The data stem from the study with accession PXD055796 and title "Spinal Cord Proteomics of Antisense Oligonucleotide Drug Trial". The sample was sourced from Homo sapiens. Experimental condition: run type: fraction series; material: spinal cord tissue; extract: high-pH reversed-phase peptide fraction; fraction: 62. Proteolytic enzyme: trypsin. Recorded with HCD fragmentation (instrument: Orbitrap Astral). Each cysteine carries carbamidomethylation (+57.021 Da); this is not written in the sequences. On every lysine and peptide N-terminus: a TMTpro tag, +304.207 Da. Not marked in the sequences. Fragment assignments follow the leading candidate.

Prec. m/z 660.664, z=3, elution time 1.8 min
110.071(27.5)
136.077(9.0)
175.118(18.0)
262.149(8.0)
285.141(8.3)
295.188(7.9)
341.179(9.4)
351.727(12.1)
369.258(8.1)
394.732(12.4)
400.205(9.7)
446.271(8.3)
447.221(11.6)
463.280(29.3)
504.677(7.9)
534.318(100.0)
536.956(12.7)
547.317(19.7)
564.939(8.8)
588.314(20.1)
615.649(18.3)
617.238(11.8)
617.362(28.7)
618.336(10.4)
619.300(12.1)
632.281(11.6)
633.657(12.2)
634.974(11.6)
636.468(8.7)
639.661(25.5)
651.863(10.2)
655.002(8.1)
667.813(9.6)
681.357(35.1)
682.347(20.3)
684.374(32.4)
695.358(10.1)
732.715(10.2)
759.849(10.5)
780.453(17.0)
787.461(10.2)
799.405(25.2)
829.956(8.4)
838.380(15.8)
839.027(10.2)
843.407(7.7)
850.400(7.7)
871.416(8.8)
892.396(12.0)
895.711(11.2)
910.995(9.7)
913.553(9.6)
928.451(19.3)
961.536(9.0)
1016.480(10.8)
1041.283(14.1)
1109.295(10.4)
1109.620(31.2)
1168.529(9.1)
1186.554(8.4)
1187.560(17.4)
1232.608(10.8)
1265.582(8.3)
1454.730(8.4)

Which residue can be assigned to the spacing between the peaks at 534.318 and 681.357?
The spacing of 147.039 matches methionine (M) with oxidation, whose residue mass is 147.035.

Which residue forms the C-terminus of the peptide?
Arginine, symbol R.

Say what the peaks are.
mz,ion
175.12,y(1) +R
262.15,y(2) +S
446.27,y(4) +AL
547.32,y(5) +T
684.37,y(6) +H
799.41,y(7) +D
400.21,y(7)^2
928.45,y(8) +E
1186.55,y(11) +GNS
463.28,b(2) +SA
534.32,b(3) +A
681.36,b(4) +M[Oxidation]
1168.53,y(11)-18
787.46,b(6)-64
1232.61,b(10)-64
110.07,immonium H

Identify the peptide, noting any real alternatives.
1. SAAM[Oxidation]LGNSEDHTALSR (0.99)

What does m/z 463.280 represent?
The signal at m/z 463.280 is annotated b(2): the first 2 residues (SA), charge 1+.

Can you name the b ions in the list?
b2, b3 and b4.

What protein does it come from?
Sorting nexin-2 (SNX2, O60749), residues 347 to 362.

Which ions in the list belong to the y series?
y1, y2, y4, y5, y6, y7, y8 and y11.